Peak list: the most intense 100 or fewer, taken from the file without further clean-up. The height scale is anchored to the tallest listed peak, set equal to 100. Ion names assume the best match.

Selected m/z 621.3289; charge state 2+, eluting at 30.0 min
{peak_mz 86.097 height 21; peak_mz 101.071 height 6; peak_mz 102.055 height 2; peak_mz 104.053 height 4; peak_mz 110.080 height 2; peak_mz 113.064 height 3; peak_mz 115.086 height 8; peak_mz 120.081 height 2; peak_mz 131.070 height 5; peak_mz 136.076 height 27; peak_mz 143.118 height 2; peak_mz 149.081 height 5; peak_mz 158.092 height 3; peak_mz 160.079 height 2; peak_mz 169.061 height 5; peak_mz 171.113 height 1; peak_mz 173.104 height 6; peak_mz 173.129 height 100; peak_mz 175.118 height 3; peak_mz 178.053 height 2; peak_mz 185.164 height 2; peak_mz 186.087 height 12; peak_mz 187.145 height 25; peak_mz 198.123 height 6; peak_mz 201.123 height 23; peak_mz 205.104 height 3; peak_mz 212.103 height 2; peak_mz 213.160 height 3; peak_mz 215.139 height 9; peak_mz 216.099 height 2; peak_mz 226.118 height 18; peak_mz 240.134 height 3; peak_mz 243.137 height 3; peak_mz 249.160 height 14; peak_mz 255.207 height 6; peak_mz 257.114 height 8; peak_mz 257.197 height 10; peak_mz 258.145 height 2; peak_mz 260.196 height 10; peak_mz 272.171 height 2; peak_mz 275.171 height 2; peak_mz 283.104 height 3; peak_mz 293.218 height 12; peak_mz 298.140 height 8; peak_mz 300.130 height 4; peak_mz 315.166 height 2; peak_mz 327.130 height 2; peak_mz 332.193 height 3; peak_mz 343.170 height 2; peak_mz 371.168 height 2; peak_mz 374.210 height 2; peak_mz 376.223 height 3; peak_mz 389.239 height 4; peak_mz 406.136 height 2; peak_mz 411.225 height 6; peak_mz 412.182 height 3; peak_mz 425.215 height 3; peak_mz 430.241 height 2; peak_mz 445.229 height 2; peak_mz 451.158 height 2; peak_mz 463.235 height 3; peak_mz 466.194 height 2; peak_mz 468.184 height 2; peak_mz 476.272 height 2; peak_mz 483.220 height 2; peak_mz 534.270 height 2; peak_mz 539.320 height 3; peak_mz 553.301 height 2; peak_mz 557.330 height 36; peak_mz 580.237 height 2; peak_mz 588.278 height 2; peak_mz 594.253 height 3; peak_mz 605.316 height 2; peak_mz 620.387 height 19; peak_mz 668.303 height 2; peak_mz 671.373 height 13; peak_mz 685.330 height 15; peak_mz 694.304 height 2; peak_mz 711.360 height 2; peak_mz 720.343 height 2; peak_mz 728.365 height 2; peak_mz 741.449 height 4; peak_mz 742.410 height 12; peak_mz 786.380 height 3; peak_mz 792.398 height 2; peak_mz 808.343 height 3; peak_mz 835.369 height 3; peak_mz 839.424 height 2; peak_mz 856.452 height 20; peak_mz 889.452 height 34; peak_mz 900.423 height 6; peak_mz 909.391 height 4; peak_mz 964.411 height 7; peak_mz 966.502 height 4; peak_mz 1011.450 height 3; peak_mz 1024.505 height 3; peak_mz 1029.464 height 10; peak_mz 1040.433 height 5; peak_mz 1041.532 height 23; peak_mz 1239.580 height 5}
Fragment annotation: [(260.196, "y2 +LK"), (389.239, "y3 +E"), (557.330, "y5 +PA"), (671.373, "y6 +N"), (742.410, "y7 +A"), (856.452, "y8 +N"), (1041.532, "y10 +GQ"), (201.123, "b2 +SI"), (258.145, "b3 +G"), (685.330, "b7"), (539.320, "y5-H2O"), (839.424, "y8-NH3"), (966.502, "y9-H2O"), (1024.505, "y10-NH3"), (240.134, "b3-H2O"), (483.220, "b5-NH3"), (668.303, "b7-NH3"), (173.129, "a2"), (143.118, "internal IG-CO"), (158.092, "internal GQ-CO"), (171.113, "internal IG"), (186.087, "internal GQ"), (212.103, "internal NP"), (298.140, "internal PAE"), (300.130, "internal GQN"), (371.168, "internal GQNA"), (411.225, "internal PAEL"), (412.182, "internal NPAE"), (86.097, "immonium L/I"), (101.071, "immonium Q"), (102.055, "immonium E")]
Possible peptides:
1. SIGQNANPAELK (0.99)
Chemical formula: C52H88N16O19 | Calculated mass: 1240.6412 Da | Mass error: +1.7 ppm | Matched intensity: 49% | Cleavages seen: 8 of 11 | Source protein: Photosystem I reaction center subunit II, chloroplastic (LOC112293225, A9REG3) | Protein positions: 190-201 | Observed mass: 1240.643 Da | Stretches of unproven order: S1-I2, P8-A9, L11-K12
Looks chimeric with: SIMTNC[Carbamidomethyl]AMNAK (2+), giving y3 332.193, y4 463.235, y5 534.270, y6 694.304, y7 808.343, y8 909.391, y9 1040.433

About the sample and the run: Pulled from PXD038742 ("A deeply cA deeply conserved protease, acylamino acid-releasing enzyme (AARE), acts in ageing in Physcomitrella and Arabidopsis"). Experimental condition: organism: Physcomitrella patens. The enzyme used for digestion was trypsin. Analysis was carried out on Q Exactive.